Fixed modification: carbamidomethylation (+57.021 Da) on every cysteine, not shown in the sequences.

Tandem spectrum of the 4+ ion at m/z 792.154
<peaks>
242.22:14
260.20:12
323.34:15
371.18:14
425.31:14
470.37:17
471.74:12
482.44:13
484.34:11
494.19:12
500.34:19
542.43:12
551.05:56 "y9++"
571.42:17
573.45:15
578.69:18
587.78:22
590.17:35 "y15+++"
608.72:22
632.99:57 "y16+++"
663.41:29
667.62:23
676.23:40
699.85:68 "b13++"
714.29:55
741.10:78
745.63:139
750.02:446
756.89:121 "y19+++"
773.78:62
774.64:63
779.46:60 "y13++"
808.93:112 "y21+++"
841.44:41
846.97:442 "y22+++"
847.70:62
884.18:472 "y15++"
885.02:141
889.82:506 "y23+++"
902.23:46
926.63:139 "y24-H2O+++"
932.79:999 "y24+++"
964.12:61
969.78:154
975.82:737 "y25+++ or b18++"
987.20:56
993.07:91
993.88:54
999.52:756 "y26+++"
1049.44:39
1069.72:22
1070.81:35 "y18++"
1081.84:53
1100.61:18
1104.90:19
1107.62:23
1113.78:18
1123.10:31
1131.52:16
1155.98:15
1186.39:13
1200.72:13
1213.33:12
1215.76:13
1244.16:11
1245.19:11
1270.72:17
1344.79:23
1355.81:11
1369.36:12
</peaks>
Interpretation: GLAEEQNGVQLMKPIDNLDNLLDRANER
Reliability: almost certain, 99%
Modified residues: none; Monoisotopic mass: 3164.5884 Da; Cleavages seen: 11 of 27; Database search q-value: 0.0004; Species: Staphylococcus aureus; Observed mass: 3164.587 Da

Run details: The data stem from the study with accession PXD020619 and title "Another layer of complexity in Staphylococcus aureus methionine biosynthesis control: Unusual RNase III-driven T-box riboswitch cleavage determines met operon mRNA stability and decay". The biological material was derived from Staphylococcus aureus subsp. aureus str. Newman. Sample conditions: strain: Newman; material: cells; medium: chemically defined medium without methionine; treatment: methionine addition after methionine deprivation; dose: 10 mM methionine. Digestion of the proteins employed trypsin. Fragment m/z values are accurate only to about 0.5.